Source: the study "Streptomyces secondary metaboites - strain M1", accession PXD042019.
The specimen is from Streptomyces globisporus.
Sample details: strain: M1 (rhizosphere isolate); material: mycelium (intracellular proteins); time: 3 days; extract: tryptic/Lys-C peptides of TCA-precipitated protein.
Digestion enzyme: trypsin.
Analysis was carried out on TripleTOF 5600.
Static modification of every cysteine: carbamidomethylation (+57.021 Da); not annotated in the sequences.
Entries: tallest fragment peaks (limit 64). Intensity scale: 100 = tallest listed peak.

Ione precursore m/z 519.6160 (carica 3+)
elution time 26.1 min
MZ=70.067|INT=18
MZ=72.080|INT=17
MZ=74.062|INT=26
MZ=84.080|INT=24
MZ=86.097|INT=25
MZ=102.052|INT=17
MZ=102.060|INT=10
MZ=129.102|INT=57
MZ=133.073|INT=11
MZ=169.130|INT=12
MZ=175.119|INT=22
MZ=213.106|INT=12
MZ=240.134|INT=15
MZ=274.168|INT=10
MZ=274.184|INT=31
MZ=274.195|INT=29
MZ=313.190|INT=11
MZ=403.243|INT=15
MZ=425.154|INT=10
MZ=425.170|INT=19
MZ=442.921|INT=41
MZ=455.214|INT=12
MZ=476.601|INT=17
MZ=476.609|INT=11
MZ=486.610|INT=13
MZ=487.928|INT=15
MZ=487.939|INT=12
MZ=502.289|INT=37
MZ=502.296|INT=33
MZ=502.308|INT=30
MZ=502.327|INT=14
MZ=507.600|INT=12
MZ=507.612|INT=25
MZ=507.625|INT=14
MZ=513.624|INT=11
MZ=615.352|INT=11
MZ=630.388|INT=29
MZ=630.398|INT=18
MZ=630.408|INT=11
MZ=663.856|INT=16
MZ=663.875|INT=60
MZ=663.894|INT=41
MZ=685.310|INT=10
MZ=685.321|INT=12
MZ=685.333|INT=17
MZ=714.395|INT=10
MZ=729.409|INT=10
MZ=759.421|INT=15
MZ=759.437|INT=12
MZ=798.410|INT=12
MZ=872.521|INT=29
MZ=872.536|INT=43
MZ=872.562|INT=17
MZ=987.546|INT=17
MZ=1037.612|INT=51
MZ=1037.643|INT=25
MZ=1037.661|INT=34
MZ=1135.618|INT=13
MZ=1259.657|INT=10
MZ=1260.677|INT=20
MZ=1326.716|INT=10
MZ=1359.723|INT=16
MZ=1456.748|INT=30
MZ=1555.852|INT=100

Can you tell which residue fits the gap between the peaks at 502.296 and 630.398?
Subtraction gives 128.102, which matches the residue mass of lysine (K) (128.095).

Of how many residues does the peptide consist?
The peptide has 13 residues.

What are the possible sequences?
[Acetyl]-STPNKDIEKVEVR
P(correct): 99%

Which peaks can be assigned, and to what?
y1 at 175.119; y2 at 274.184; y4 at 502.296; y5 at 630.398; y6 at 759.437; y7 at 872.521; y8 at 987.546; y10(2+) at 615.352; y11 at 1326.716; y11(2+) at 663.875; y11(3+) at 442.921; y12(2+) at 714.395; y12(3+) at 476.601; b6 at 685.310; b7 at 798.410; b4-NH3 at 425.170; b8-H2O(2+) at 455.214; immonium P at 70.067; immonium V at 72.080; immonium K-NH3 at 84.080; immonium L/I at 86.097